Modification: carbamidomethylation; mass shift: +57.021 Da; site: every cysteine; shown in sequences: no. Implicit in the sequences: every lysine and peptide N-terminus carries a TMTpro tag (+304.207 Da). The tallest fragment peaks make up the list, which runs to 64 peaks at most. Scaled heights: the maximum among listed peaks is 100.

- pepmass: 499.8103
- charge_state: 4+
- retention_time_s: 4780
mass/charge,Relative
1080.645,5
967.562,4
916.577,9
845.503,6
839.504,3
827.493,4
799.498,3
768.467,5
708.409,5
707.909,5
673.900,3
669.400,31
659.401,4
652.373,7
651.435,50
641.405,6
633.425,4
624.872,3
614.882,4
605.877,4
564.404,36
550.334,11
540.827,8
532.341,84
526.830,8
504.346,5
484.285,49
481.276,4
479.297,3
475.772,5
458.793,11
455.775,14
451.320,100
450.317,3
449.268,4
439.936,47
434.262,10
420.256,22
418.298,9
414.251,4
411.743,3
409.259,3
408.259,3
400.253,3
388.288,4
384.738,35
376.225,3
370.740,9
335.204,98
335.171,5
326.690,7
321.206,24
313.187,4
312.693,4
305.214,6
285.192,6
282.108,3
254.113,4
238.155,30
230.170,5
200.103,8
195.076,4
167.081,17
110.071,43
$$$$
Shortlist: {"LNHVAAGLVS(-18.01)PSLK": "probable"}
Mods: dehydration on S10
Elemental formula: C79[13C]14H156N20[15N]4O23
Precursor mass error: -0.3 ppm
Explained intensity: 78%
Backbone bonds with an ion: 13 of 13
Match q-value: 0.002
Protein match: Serine/arginine-rich splicing factor 11 (SRSF11, Q05519)
Protein's organism: Homo sapiens
Precursor neutral mass: 1995.212 Da
Fragment annotation: 110.071 imm H, 167.081 internal S(-18.01)P, 200.103 internal AAG, 254.113 internal S(-18.01)PS, 305.214 tag ion, 313.187 internal AAGL, 326.690 b3-NH3++, 335.204 b3++, 376.225 b4-NH3++, 384.738 b4++, 400.253 y5-H2O++, 409.259 y5++, 411.743 b5-NH3++, 418.298 b1, 420.256 b5++, 451.320 y1, 455.775 b6++, 458.793 y6++, 475.772 b7-NH3++, 484.285 b7++, 504.346 a2, 532.341 b2, 540.827 b8++, 564.404 y2, 605.877 y10-H2O++, 614.882 y10++, 624.872 b10++, 633.425 y3-H2O, 641.405 a3, 651.435 y3, 652.373 b3-NH3, 669.400 b3, 707.909 b12-H2O++, 708.409 b12-H2O++ isotope, 768.467 b4, 799.498 y5-H2O, 839.504 b5, 916.577 y6, 967.562 b7, 1080.645 b8

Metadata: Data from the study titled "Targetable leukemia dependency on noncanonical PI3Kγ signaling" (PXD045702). Species: Homo sapiens. Conditions of this sample: extract: phosphopeptide enrichment (Fe-NTA). The enzyme used for digestion was trypsin. These are HCD spectra acquired on Orbitrap Fusion Lumos.